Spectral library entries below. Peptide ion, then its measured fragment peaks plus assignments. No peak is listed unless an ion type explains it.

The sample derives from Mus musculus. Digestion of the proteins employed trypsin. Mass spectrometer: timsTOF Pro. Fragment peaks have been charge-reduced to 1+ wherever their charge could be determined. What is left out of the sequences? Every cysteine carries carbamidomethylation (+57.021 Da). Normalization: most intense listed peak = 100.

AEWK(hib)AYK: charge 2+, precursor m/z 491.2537
310.174	6	y2
381.215	3	y3
387.161	2	b3
401.217	1	int. WK(hib)
583.285	2	b4-H2O
595.344	15	y4
672.339	5	b5
781.422	100	y5
835.408	2	b6
892.460	3	y6-H2O
910.468	8	y6
981.503	54	parent
How sure: fairly high, 90%